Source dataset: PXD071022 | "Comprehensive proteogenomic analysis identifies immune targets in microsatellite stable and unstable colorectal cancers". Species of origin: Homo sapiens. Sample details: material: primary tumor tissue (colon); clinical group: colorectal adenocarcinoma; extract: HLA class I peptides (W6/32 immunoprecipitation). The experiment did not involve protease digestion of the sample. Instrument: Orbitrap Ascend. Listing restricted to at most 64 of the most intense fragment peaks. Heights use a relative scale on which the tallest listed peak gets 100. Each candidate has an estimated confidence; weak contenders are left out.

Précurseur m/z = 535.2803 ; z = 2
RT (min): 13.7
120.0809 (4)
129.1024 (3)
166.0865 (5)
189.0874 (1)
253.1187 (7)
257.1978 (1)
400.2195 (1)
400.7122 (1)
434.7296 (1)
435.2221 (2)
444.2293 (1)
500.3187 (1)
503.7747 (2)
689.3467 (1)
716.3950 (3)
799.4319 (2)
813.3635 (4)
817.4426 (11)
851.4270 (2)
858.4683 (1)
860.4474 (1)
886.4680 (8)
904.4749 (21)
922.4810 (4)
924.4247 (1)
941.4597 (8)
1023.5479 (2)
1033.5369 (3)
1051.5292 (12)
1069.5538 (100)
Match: KKKDSETSF
Estimated probability: 99%
Modified residues: none | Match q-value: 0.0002 | Source protein: Splicing factor C9orf78 (C9orf78, Q9NZ63) | Stretches of unproven order: K3-D4, S5-E6
Peak identities: 166.0865 [y1]; 253.1187 [y2]; 813.3635 [y7]; 941.4597 [y8]; 257.1978 [b2]; 500.3187 [b4]; 716.3950 [b6]; 817.4426 [b7]; 904.4749 [b8]; 924.4247 [y8-17]; 799.4319 [b7-18]; 400.2195 [b7-18(2+)]; 400.7122 [b7-17(2+)]; 886.4680 [b8-18]; 444.2293 [b8-17(2+)]; 1069.5538 [precursor]; 120.0809 [Imm-F]